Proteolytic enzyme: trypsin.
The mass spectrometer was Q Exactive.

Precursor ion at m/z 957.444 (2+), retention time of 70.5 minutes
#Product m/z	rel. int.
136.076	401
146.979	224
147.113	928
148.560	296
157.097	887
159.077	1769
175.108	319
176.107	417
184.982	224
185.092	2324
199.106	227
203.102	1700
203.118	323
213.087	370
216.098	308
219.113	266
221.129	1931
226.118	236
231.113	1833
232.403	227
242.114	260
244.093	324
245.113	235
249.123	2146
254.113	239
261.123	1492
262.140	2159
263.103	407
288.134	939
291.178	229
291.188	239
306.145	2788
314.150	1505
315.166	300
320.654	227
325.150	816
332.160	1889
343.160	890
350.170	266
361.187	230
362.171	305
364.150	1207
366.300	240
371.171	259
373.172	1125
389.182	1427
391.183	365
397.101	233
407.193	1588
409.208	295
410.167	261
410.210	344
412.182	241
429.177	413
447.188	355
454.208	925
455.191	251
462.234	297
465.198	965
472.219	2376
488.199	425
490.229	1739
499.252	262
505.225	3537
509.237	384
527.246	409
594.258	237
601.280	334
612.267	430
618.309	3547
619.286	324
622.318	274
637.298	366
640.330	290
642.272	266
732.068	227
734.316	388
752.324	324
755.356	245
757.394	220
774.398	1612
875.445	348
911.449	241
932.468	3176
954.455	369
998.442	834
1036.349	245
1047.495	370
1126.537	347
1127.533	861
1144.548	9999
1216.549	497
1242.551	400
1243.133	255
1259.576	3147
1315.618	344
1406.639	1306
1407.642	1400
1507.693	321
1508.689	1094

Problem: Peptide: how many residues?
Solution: Length: 18 residues.

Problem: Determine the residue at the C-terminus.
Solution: Lysine, i.e. K.

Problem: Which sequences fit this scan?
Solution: SAFTTFDPDGTGVINEDK, 0.99

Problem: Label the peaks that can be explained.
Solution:
  147.11 y1
  157.10 GV internal
  159.08 b2
  175.11 TT-CO internal
  185.09 DP-CO internal
  203.10 TT internal
  213.09 DP internal
  216.10 GTG internal
  219.11 AF internal
  221.13 FT-CO internal
  231.11 FT-H2O internal
  244.09 NE internal
  245.11 y2-NH3
  249.12 FT internal
  262.14 y2
  263.10 FD internal
  288.13 b3-H2O
  306.15 b3
  315.17 GTGV internal
  332.16 FTT-H2O internal
  350.17 FTT internal
  364.15 TFD internal
  373.17 y3-H2O
  389.18 b4-H2O
  391.18 y3
  407.19 b4
  465.20 TTFD internal
  488.20 y4-NH3
  490.23 b5-H2O
  505.23 y4
  527.25 PDGTGV internal
  601.28 y5-NH3
  618.31 y5
  637.30 b6-H2O
  752.32 b7-H2O
  774.40 y7
  875.45 y8
  932.47 y9
  1047.50 y10
  1126.54 y11-H2O
  1144.55 y11
  1242.55 y12-NH3
  1259.58 y12
  1406.64 y13
  1407.64 y13 M+1
  1507.69 y14